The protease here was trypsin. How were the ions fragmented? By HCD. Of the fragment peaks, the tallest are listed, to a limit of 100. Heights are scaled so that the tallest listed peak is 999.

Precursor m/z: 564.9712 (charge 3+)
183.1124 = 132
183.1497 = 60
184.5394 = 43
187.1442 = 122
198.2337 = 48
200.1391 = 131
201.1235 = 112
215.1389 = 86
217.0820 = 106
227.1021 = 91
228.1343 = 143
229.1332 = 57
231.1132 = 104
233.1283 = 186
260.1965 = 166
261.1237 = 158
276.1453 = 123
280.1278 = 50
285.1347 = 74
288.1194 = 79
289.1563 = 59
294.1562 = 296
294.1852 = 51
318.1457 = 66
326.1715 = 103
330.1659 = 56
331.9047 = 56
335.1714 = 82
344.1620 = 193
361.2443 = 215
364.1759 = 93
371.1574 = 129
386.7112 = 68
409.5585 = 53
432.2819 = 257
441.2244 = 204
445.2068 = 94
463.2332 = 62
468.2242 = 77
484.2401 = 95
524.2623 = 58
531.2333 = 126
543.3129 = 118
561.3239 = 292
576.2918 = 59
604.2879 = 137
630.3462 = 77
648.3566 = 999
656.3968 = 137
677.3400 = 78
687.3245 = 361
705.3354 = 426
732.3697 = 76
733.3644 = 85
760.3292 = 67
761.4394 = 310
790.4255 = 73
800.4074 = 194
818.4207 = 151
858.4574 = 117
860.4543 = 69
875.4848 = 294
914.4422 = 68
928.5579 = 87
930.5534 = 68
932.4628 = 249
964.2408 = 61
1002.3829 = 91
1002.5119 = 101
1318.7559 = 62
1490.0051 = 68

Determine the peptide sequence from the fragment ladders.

The precursor ion at m/z 564.9712 carries charge 3+, so its neutral mass is 1691.892 Da.

y series, reading in from the C-terminus, initial value water plus a proton (19.018):
y2 260.1965: +241.1787 = perhaps K + L/I (order unknown)
y3 361.2443: +101.0478 = T
y4 432.2819: +71.0376 = A
y5 561.3239: +129.0420 = E
y6 648.3566: +87.0327 = S
y7 761.4394: +113.0828 = L/I
y8 875.4848: +114.0454 = N
Subtracting the last y ion from MH+: 817.41 = a gap of unknown composition

b ladder, starting at 1.007 for a proton, read from the N-terminus:
b ion 294.1562: +293.1489 = perhaps H + R (order unknown)
b ion 441.2244: +147.0682 = F
b ion 604.2879: +163.0635 = Y
b ion 705.3354: +101.0475 = T
b ion 818.4207: +113.0853 = L/I
b ion 932.4628: +114.0421 = N

Result: [gap 293.1489]FYTLNLSEAT[gap 241.1787], incomplete where a mass is shown. L is written for L/I.

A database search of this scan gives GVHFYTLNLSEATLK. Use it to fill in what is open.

293.1489 Da is GVH, whose residues add up to 293.149.
241.1787 Da is LK, whose residues add up to 241.179.
The peptide's calculated mass is 1691.888 Da.

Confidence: confident, 99%
Explained peaks:
m/z 260.1965: y2 +LK
m/z 361.2443: y3 +T
m/z 432.2819: y4 +A
m/z 561.3239: y5 +E
m/z 648.3566: y6 +S
m/z 761.4394: y7 +L
m/z 875.4848: y8 +N
m/z 294.1562: b3 +GVH
m/z 441.2244: b4 +F
m/z 604.2879: b5 +Y
m/z 705.3354: b6 +T
m/z 818.4207: b7 +L
m/z 932.4628: b8 +N
m/z 543.3129: y5-H2O
m/z 630.3462: y6-H2O
m/z 858.4574: y8-NH3
m/z 276.1453: b3-H2O
m/z 687.3245: b6-H2O
m/z 344.1620: b6-H2O++
m/z 800.4074: b7-H2O
m/z 576.2918: a5
m/z 677.3400: a6
m/z 790.4255: a7
m/z 183.1124: int. LS-H2O
m/z 187.1442: int. TL-CO
m/z 200.1391: int. LN-CO
m/z 201.1235: int. LS
m/z 215.1389: int. TL
m/z 217.0820: int. SE
m/z 228.1343: int. LN
m/z 285.1347: int. HF
m/z 288.1194: int. SEA
m/z 330.1659: int. LSE